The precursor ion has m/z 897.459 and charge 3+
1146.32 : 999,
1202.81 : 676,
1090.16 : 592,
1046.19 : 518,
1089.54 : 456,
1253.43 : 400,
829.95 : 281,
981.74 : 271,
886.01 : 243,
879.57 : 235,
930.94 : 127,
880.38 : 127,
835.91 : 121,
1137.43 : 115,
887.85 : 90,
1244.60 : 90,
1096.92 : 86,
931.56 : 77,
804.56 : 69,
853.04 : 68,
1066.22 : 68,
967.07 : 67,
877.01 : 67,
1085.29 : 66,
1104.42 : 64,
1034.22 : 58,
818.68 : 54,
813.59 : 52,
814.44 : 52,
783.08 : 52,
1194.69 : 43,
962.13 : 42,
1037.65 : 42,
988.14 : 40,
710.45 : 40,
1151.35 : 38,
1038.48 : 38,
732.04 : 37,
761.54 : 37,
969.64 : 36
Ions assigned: y14^2 = 887.85, y15^2 +S = 930.94, y16^2 +T = 981.74, y17^2 +E = 1046.19, y18^2 +S = 1089.54, y19^2 +L = 1146.32, y20^2 +L = 1202.81, y21^2 +T = 1253.43, y21^3 = 835.91, y21-17^2 or y21-18^2 = 1244.60
Best candidate: NATLLSETSTIYELITNR(+10)EDNFK(+8)
Certainty: high
Mods: a heavy SILAC label on R18 and a heavy SILAC label on K23
Elemental formula: C104[13C]12H186N24[15N]6O42
Theoretical neutral mass: 2689.3566 Da
Intensity explained: 57%
Bonds covered: 8 of 22
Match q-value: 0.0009
Protein match: 2-succinyl-5-enolpyruvyl-6-hydroxy-3-cyclohexene-1-carboxylate synthase (menD, A6QFQ3)
Residues: 518-540
Species: Staphylococcus aureus
Measured neutral mass: 2689.355 Da
Order taken from the database: N1-A2, T10-K23

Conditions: The sample under study is from Staphylococcus aureus subsp. aureus str. Newman. Recorded for this sample: strain: Newman; material: cells; medium: chemically defined medium without methionine; treatment: methionine addition after methionine deprivation; dose: 10 mM methionine. Enzyme used for proteolysis: trypsin. Fragment tolerance: 0.5 m/z.